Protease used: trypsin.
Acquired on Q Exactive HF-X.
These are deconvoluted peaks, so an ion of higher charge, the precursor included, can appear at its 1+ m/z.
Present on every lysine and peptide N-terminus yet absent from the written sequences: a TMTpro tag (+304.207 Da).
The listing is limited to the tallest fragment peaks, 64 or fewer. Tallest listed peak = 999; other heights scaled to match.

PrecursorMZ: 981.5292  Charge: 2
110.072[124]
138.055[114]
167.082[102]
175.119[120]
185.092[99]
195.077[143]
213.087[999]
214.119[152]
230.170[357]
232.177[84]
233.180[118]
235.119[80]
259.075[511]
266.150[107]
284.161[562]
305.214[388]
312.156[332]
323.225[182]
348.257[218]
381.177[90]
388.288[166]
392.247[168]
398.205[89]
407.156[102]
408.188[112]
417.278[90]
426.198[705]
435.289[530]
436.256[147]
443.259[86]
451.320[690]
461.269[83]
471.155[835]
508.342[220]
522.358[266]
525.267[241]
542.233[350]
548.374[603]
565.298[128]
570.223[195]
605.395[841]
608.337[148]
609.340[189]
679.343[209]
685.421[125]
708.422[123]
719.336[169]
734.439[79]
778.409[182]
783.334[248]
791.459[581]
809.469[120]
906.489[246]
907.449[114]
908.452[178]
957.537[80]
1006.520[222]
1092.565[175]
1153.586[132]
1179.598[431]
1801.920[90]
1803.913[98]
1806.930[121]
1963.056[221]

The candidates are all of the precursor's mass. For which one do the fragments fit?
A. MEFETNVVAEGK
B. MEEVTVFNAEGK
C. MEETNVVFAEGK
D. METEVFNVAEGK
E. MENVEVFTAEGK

Option: E; peptide: MENVEVFTAEGK.

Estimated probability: 0.99
Identified fragments: 305.214 (tag ion); 436.256 (b1); 451.320 (y1); 508.342 (y2); 565.298 (b2); 679.343 (b3); 708.422 (y4); 778.409 (b4); 791.459 (y5-H2O); 809.469 (y5); 907.449 (b5); 1006.520 (b6); 1153.586 (b7)